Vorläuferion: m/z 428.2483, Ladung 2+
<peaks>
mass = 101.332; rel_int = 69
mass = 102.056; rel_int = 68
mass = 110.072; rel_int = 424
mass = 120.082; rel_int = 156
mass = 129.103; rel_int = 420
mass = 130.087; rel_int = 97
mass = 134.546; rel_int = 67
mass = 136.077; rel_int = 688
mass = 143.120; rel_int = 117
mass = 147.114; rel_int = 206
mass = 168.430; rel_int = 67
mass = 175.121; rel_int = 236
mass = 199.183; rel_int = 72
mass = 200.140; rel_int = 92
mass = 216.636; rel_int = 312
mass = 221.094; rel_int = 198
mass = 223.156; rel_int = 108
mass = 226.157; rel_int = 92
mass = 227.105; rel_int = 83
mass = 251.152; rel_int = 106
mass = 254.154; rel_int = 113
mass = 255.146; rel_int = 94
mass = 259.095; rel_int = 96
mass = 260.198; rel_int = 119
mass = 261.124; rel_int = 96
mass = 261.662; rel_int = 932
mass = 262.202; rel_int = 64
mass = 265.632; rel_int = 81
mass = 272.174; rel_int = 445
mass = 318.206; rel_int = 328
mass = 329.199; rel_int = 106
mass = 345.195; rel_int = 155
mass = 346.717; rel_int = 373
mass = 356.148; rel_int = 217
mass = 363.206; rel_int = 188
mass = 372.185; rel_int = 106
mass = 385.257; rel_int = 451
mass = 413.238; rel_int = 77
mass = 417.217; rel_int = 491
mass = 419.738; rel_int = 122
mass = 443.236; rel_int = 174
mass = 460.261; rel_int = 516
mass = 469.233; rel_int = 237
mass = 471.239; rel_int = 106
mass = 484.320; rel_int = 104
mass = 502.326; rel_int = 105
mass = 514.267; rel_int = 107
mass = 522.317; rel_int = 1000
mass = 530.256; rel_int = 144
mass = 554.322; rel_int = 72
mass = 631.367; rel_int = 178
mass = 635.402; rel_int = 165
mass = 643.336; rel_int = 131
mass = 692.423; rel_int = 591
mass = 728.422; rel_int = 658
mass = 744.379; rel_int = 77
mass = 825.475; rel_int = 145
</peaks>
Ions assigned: 110.072 is immonium H; 136.077 is immonium Y; 175.121 is y1; 221.094 is b2; 223.156 is internal IH-CO; 251.152 is internal IH; 255.146 is y2-NH3; 261.662 is y4++; 272.174 is y2; 318.206 is y5++; 346.717 is y6++; 385.257 is y3; 419.738 is precursor-NH3++; 471.239 is b4; 522.317 is y4; 635.402 is y5; 692.423 is y6
Top hit: YGIHLPR
Reliability: near certain, 99%
Mods: none | Molecular formula: C40H62N12O9 | Monoisotopic mass: 854.4763 Da | Error: +6.7 ppm | Share of listed intensity explained: 50% | Bonds covered: 6 of 6 | Observed mass: 854.482 Da | Order not fixed by the main ion series: none
Another precursor seems to contribute: AKYPPPEELIK (3+, m/z 428.91): 147.114 is y1; 200.140 is b2; 260.198 is y2; 363.206 is b3; 460.261 is b4; 502.326 is y4; 728.422 is y6; 825.475 is y7

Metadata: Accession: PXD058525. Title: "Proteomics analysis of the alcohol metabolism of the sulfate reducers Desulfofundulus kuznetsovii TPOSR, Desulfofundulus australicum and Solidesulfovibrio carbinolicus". The sample: material: cells; genotype: wild type; treatment: electron donor: ethanol; dose: 20 mM; medium: sulfate basal medium with cobalt and vitamin B12; time: mid-exponential phase. Peptides were generated by digestion with trypsin. Instrument used: Orbitrap Exploris 480. Fragmentation used: HCD.